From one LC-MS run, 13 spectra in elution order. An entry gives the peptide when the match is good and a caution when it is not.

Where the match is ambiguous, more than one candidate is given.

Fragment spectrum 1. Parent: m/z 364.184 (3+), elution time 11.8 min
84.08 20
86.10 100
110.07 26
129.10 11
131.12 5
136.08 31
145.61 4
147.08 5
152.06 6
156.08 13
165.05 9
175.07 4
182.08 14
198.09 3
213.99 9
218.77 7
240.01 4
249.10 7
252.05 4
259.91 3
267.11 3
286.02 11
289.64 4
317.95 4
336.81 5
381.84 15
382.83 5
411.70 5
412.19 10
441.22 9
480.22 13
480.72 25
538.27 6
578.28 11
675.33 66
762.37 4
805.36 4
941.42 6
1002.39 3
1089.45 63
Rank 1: IQSSPHREH (95%)
Explained peaks:
84.08 20 unknown
86.10 100 imm. L/I
110.07 26 imm. H
129.10 11 unknown
131.12 5 unknown
136.08 31 unknown
145.61 4 unknown
147.08 5 int. SS-CO
152.06 6 unknown
156.08 13 y1
165.05 9 unknown
175.07 4 int. SS
182.08 14 unknown
198.09 3 unknown
213.99 9 unknown
218.77 7 unknown
240.01 4 unknown
249.10 7 unknown
252.05 4 unknown
259.91 3 unknown
267.11 3 y2-H2O
286.02 11 unknown
289.64 4 y4(2+)
317.95 4 unknown
336.81 5 unknown
381.84 15 unknown
382.83 5 unknown
411.70 5 unknown
412.19 10 unknown
441.22 9 y3
480.22 13 y8-H2O(2+)
480.72 25 y8-NH3(2+)
538.27 6 unknown
578.28 11 y4
675.33 66 y5
762.37 4 y6
805.36 4 unknown
941.42 6 unknown
1002.39 3 unknown
1089.45 63 unknown

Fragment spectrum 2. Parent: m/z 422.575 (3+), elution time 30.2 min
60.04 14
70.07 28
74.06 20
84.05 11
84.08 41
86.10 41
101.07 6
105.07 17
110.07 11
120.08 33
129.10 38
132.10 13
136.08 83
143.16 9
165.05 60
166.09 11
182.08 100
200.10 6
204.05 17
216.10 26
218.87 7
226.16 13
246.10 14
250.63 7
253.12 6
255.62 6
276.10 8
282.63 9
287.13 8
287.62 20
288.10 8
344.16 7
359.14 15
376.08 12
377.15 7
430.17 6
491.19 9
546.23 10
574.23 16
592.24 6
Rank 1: unassigned

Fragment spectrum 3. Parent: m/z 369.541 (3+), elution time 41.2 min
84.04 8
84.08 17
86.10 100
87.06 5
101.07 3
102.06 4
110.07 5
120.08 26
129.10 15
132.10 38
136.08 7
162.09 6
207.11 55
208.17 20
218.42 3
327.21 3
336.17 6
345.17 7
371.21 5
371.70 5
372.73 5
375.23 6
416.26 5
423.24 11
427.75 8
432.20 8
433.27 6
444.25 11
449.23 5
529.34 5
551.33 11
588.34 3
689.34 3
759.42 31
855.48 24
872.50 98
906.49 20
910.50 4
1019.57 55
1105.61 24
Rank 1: no reliable match

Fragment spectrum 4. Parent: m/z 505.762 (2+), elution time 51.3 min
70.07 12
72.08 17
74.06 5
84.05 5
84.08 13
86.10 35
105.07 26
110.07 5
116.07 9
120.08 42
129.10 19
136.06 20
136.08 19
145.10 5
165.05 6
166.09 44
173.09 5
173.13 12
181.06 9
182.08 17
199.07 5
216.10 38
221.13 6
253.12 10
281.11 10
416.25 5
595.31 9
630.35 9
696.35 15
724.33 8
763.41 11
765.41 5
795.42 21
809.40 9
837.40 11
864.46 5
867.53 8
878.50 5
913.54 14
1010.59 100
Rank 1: SQVTKSVDF (95%)
Explained peaks:
70.07 12 unknown
72.08 17 imm. V
74.06 5 imm. T
84.05 5 imm. Q-NH3
84.08 13 imm. K-NH3
86.10 35 unknown
105.07 26 unknown
110.07 5 unknown
116.07 9 unknown
120.08 42 imm. F
129.10 19 unknown
136.06 20 unknown
136.08 19 unknown
145.10 5 unknown
165.05 6 unknown
166.09 44 y1
173.09 5 unknown
173.13 12 unknown
181.06 9 unknown
182.08 17 unknown
199.07 5 b2-NH3
216.10 38 b2
221.13 6 unknown
253.12 10 unknown
281.11 10 y2
416.25 5 int. VTKS
595.31 9 y5
630.35 9 unknown
696.35 15 y6
724.33 8 unknown
763.41 11 unknown
765.41 5 unknown
795.42 21 y7
809.40 9 unknown
837.40 11 unknown
864.46 5 unknown
867.53 8 unknown
878.50 5 unknown
913.54 14 unknown
1010.59 100 unknown

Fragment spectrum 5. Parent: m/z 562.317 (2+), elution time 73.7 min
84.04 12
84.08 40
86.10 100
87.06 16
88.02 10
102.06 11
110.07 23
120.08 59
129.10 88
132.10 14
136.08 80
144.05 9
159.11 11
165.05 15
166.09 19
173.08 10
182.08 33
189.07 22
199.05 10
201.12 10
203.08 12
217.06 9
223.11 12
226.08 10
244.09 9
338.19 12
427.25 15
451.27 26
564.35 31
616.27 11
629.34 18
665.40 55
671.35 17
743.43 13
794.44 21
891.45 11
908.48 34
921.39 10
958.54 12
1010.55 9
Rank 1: KSENRKKSF (30%); or none of these (70%)
Explained peaks:
84.04 12 imm. E-H2O
84.08 40 imm. K-NH3
86.10 100 unknown
87.06 16 imm. N
88.02 10 unknown
102.06 11 imm. E
110.07 23 unknown
120.08 59 imm. F
129.10 88 unknown
132.10 14 unknown
136.08 80 unknown
144.05 9 unknown
159.11 11 unknown
165.05 15 unknown
166.09 19 y1
173.08 10 unknown
182.08 33 unknown
189.07 22 unknown
199.05 10 unknown
201.12 10 unknown
203.08 12 unknown
217.06 9 unknown
223.11 12 unknown
226.08 10 unknown
244.09 9 unknown
338.19 12 unknown
427.25 15 b7-H2O(2+)
451.27 26 unknown
564.35 31 unknown
616.27 11 unknown
629.34 18 unknown
665.40 55 y5
671.35 17 unknown
743.43 13 b6
794.44 21 unknown
891.45 11 y7-NH3
908.48 34 y7
921.39 10 unknown
958.54 12 b8
1010.55 9 unknown

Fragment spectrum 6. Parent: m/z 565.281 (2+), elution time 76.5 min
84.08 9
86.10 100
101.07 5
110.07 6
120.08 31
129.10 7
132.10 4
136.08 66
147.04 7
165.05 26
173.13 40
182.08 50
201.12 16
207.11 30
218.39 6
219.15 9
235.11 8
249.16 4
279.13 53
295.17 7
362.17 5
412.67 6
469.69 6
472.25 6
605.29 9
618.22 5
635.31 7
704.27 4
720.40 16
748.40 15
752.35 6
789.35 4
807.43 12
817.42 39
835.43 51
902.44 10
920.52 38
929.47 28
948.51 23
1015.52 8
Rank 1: FVDKDFVPY (90%)
Explained peaks:
84.08 9 imm. K-NH3
86.10 100 unknown
101.07 5 unknown
110.07 6 unknown
120.08 31 imm. F
129.10 7 unknown
132.10 4 unknown
136.08 66 imm. Y
147.04 7 unknown
165.05 26 unknown
173.13 40 unknown
182.08 50 y1
201.12 16 unknown
207.11 30 unknown
218.39 6 unknown
219.15 9 a2
235.11 8 unknown
249.16 4 unknown
279.13 53 y2
295.17 7 unknown
362.17 5 b3
412.67 6 unknown
469.69 6 unknown
472.25 6 b4-H2O
605.29 9 b5
618.22 5 unknown
635.31 7 unknown
704.27 4 unknown
720.40 16 unknown
748.40 15 unknown
752.35 6 b6
789.35 4 unknown
807.43 12 unknown
817.42 39 unknown
835.43 51 unknown
902.44 10 unknown
920.52 38 unknown
929.47 28 unknown
948.51 23 unknown
1015.52 8 unknown
Another precursor seems to contribute: TVDRYLSLY (2+), giving b2 201.12, y2 295.17, b5 635.31, b6 748.40, b7 835.43, y7 929.47, b8 948.51

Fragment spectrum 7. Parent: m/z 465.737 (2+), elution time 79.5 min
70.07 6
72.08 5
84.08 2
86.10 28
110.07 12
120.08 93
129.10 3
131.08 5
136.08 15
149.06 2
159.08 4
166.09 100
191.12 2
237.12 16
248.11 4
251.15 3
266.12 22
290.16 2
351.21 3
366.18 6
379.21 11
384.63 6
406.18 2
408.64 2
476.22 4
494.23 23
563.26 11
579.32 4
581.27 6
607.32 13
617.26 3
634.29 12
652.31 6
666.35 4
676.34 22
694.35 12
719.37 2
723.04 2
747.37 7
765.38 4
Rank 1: GAHLDLSAF (95%)
Explained peaks:
70.07 6 unknown
72.08 5 unknown
84.08 2 unknown
86.10 28 imm. L/I
110.07 12 imm. H
120.08 93 imm. F
129.10 3 unknown
131.08 5 int. SA-CO
136.08 15 unknown
149.06 2 unknown
159.08 4 int. SA
166.09 100 y1
191.12 2 unknown
237.12 16 y2
248.11 4 b3-H2O
251.15 3 int. HL
266.12 22 b3
290.16 2 unknown
351.21 3 a4
366.18 6 int. HLD
379.21 11 b4
384.63 6 unknown
406.18 2 unknown
408.64 2 unknown
476.22 4 b5-H2O
494.23 23 b5
563.26 11 unknown
579.32 4 a6
581.27 6 unknown
607.32 13 b6
617.26 3 unknown
634.29 12 unknown
652.31 6 unknown
666.35 4 unknown
676.34 22 b7-H2O
694.35 12 b7
719.37 2 unknown
723.04 2 unknown
747.37 7 b8-H2O
765.38 4 unknown

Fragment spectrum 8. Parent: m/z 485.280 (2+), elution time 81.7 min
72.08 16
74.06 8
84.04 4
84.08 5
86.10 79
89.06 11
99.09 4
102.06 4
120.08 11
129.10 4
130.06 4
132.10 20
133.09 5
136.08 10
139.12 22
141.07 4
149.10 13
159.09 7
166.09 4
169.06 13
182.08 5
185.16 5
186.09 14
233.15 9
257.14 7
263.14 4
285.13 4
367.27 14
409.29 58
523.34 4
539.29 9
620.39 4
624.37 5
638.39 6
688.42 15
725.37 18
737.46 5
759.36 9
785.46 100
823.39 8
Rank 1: KANPGAWIL (55%); or none of these (45%)
Explained peaks:
72.08 16 unknown
74.06 8 unknown
84.04 4 unknown
84.08 5 imm. K-NH3
86.10 79 imm. L/I
89.06 11 unknown
99.09 4 unknown
102.06 4 unknown
120.08 11 unknown
129.10 4 unknown
130.06 4 unknown
132.10 20 y1
133.09 5 unknown
136.08 10 unknown
139.12 22 unknown
141.07 4 unknown
149.10 13 unknown
159.09 7 imm. W
166.09 4 unknown
169.06 13 unknown
182.08 5 unknown
185.16 5 unknown
186.09 14 unknown
233.15 9 unknown
257.14 7 unknown
263.14 4 unknown
285.13 4 unknown
367.27 14 unknown
409.29 58 unknown
523.34 4 unknown
539.29 9 b6
620.39 4 unknown
624.37 5 unknown
638.39 6 unknown
688.42 15 unknown
725.37 18 b7
737.46 5 unknown
759.36 9 unknown
785.46 100 unknown
823.39 8 unknown

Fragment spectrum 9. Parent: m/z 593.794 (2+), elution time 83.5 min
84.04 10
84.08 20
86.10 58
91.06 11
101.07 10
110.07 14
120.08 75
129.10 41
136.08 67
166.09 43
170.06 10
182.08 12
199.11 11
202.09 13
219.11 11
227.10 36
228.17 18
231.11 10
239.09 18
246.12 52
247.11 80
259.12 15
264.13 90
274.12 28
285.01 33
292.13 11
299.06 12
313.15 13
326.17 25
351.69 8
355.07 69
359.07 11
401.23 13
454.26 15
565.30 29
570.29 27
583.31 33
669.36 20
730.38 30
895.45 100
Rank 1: QYPEVKEFF (95%)
Explained peaks:
84.04 10 imm. E-H2O
84.08 20 imm. K-NH3
86.10 58 unknown
91.06 11 unknown
101.07 10 a1
110.07 14 unknown
120.08 75 imm. F
129.10 41 unknown
136.08 67 imm. Y
166.09 43 y1
170.06 10 unknown
182.08 12 unknown
199.11 11 int. PE-CO
202.09 13 unknown
219.11 11 unknown
227.10 36 int. PE
228.17 18 int. VK
231.11 10 unknown
239.09 18 unknown
246.12 52 unknown
247.11 80 unknown
259.12 15 unknown
264.13 90 a2
274.12 28 b2-H2O
285.01 33 unknown
292.13 11 b2
299.06 12 unknown
313.15 13 y2
326.17 25 int. PEV
351.69 8 unknown
355.07 69 unknown
359.07 11 unknown
401.23 13 unknown
454.26 15 int. PEVK
565.30 29 unknown
570.29 27 y4
583.31 33 int. PEVKE
669.36 20 y5
730.38 30 int. PEVKEF
895.45 100 y7

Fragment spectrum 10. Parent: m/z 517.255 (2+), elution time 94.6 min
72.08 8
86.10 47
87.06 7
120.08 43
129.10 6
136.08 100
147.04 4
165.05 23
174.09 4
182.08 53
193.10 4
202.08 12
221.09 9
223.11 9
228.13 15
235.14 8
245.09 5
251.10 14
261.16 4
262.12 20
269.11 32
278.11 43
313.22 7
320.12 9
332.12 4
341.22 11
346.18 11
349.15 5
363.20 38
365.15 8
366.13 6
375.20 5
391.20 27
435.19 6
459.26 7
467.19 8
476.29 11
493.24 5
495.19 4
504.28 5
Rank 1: YGGLIFNSY (95%)
Explained peaks:
72.08 8 unknown
86.10 47 imm. L/I
87.06 7 imm. N
120.08 43 imm. F
129.10 6 unknown
136.08 100 imm. Y
147.04 4 unknown
165.05 23 unknown
174.09 4 int. NS-CO
182.08 53 y1
193.10 4 a2
202.08 12 int. NS
221.09 9 b2
223.11 9 unknown
228.13 15 int. GGL
235.14 8 unknown
245.09 5 unknown
251.10 14 y2-H2O
261.16 4 int. IF
262.12 20 int. FN
269.11 32 y2
278.11 43 b3
313.22 7 unknown
320.12 9 unknown
332.12 4 unknown
341.22 11 int. GGLI
346.18 11 unknown
349.15 5 int. FNS
363.20 38 a4
365.15 8 y3-H2O
366.13 6 y3-NH3
375.20 5 int. IFN
391.20 27 b4
435.19 6 unknown
459.26 7 unknown
467.19 8 unknown
476.29 11 a5
493.24 5 unknown
495.19 4 unknown
504.28 5 b5

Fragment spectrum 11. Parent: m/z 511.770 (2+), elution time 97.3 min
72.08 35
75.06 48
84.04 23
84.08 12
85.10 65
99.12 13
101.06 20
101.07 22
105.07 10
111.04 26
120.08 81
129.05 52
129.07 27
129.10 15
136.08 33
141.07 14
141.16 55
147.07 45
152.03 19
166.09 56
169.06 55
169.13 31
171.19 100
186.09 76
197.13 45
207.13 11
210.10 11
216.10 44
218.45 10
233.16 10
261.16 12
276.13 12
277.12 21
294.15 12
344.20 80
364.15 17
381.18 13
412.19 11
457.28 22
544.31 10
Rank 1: GQPVFLSQF (85%); or none of these (15%)
Explained peaks:
72.08 35 imm. V
75.06 48 unknown
84.04 23 imm. Q-NH3
84.08 12 unknown
85.10 65 unknown
99.12 13 unknown
101.06 20 unknown
101.07 22 imm. Q
105.07 10 unknown
111.04 26 unknown
120.08 81 imm. F
129.05 52 unknown
129.07 27 unknown
129.10 15 unknown
136.08 33 unknown
141.07 14 unknown
141.16 55 unknown
147.07 45 unknown
152.03 19 unknown
166.09 56 y1
169.06 55 b2-NH3
169.13 31 unknown
171.19 100 unknown
186.09 76 b2
197.13 45 unknown
207.13 11 unknown
210.10 11 unknown
216.10 44 unknown
218.45 10 unknown
233.16 10 unknown
261.16 12 unknown
276.13 12 y2-H2O
277.12 21 y2-NH3
294.15 12 y2
344.20 80 int. PVF
364.15 17 y3-NH3
381.18 13 y3
412.19 11 unknown
457.28 22 int. PVFL
544.31 10 int. PVFLS

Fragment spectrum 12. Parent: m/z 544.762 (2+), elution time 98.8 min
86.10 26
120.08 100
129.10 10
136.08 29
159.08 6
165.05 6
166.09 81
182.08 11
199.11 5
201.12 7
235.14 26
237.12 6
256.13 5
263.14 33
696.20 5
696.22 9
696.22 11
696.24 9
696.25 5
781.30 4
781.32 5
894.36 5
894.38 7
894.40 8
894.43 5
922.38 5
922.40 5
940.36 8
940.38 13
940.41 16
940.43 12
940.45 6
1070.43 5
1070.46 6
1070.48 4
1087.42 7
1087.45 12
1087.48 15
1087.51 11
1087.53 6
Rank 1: unknown

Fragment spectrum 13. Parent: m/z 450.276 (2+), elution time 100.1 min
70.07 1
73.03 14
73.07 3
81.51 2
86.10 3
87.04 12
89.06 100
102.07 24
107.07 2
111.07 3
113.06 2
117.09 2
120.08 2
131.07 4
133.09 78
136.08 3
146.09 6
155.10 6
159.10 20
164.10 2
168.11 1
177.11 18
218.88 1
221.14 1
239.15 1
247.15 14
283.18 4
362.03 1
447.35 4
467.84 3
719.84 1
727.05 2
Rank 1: none found

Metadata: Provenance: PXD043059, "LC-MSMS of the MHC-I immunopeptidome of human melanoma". The material is from Homo sapiens. Note that the peptides were measured with no protease digestion. Data were collected on orbitrap.